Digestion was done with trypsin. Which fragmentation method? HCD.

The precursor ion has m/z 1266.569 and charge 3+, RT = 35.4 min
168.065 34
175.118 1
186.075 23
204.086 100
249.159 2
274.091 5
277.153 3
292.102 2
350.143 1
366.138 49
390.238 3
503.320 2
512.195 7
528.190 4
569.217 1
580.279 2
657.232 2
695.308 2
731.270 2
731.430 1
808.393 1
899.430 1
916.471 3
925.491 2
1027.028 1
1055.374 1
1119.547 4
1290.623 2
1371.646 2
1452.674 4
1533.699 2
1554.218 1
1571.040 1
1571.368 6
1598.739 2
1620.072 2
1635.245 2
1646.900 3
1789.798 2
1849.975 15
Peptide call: YIIILDPAISGNETK carrying about 2150 Da of N-glycan of unsettled composition, taking the precursor as the M+1 isotope peak (prob. 90%)
Observed mass: 3796.685 Da
Explained peaks: 168.065 -> HexNAc-2H2O, 186.075 -> HexNAc-H2O, 204.086 -> HexNAc, 249.159 -> a2, 277.153 -> b2, 366.138 -> HexHexNAc, 390.238 -> b3, 503.320 -> b4, 528.190 -> Hex2HexNAc, 731.430 -> b6, 916.471 -> y9, 925.491 -> Y1++, 1027.028 -> Y2++, 1646.900 -> Y0, 1849.975 -> Y1